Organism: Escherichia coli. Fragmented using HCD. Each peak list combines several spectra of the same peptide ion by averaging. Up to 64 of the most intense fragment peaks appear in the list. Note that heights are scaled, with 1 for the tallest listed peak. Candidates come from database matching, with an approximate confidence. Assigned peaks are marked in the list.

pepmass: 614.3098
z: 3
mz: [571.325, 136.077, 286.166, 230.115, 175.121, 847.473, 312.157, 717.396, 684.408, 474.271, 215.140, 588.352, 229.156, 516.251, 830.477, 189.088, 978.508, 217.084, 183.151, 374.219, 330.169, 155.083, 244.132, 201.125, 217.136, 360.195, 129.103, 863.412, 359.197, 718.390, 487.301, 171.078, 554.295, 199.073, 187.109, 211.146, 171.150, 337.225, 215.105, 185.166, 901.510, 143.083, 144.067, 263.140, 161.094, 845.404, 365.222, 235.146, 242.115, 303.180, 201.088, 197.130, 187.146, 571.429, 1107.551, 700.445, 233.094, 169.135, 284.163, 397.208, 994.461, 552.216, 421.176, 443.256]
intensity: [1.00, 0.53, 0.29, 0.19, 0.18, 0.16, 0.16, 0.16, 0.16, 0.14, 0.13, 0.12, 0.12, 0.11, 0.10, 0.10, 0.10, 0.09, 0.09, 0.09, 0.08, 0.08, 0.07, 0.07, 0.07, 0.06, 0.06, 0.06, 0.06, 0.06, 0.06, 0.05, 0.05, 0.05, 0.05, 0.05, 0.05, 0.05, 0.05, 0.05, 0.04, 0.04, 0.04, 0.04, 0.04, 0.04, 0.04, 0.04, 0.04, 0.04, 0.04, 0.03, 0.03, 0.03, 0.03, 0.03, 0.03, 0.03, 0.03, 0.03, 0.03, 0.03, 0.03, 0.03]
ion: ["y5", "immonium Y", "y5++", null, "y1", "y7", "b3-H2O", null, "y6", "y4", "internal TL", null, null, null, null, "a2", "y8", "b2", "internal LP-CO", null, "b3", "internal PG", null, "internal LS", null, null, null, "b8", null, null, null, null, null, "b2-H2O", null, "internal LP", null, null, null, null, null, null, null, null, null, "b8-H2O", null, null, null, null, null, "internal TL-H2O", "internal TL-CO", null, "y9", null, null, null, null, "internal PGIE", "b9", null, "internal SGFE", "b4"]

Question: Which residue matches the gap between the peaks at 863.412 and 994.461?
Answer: A gap of 131.049 fits methionine (M), residue mass 131.040.

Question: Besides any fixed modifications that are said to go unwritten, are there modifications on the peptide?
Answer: No reportable modification.

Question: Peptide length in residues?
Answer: Peptide length = 16 residues.

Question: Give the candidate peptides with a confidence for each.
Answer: DTLLSGFEMYLPGIER (confident, 99%)